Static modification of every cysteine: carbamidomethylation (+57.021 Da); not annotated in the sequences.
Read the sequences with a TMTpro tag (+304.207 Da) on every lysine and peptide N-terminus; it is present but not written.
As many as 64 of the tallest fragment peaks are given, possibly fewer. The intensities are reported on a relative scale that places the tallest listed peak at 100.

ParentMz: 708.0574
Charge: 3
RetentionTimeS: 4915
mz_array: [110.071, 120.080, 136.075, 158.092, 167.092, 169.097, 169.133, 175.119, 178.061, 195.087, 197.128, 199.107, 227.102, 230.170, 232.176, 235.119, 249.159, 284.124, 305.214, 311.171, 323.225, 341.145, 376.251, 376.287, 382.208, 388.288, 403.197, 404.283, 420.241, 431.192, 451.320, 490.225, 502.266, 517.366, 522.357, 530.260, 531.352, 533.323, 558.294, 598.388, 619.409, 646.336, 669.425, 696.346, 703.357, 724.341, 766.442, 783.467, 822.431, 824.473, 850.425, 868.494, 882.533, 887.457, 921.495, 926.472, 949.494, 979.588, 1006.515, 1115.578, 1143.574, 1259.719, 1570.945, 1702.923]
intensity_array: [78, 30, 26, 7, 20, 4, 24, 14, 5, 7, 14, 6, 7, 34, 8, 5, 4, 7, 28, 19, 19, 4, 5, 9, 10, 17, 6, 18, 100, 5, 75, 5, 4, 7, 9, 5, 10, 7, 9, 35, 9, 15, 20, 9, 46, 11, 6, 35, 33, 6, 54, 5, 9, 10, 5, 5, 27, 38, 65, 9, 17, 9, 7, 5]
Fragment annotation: 451.320 y1 +K, 598.388 y2 +F, 669.425 y3 +A, 783.467 y4 +N, 882.533 y5 +V, 979.588 y6 +P, 1702.923 y13, 420.241 b1 +D, 646.336 b3 +PE, 703.357 b4 +G, 850.425 b5 +F, 949.494 b6 +V, 1006.515 b7 +G, 1143.574 b8 +H, 766.442 y4-NH3, 822.431 a5, 921.495 a6, 1115.578 a8, 167.092 internal-GH-CO, 169.133 internal-PV-CO, 195.087 internal-GH, 197.128 internal-PV, 199.107 internal-PE-CO, 227.102 internal-PE, 235.119 internal-HP, 284.124 internal-PEG, 311.171 internal-PVN, 382.208 internal-PVNA, 431.192 internal-PEGF, 530.260 internal-PEGFV, 110.071 imm. H, 120.080 imm. F, 305.214 tag ion
Candidates:
* DPEGFVGHPVNAFK (0.99)
Mods: only the fixed ones
Chemical formula: C86[13C]14H150N20[15N]4O26
Precursor mass error: -0.0 ppm
Share of listed intensity explained: 74%
Bond coverage: 12 of 13
Protein: Prolyl 4-hydroxylase subunit alpha-1 (P4ha1, Q60715)
Species: Mus musculus
Measured neutral mass: 2121.150 Da

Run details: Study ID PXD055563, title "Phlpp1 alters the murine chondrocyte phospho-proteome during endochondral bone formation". Sampled organism(s): Mus musculus. Recorded for this sample: material: chondrocytes; extract: total protein (unenriched); fraction: 05. Enzymatic digestion was performed using trypsin. What were the spectra measured on? Orbitrap Fusion Lumos.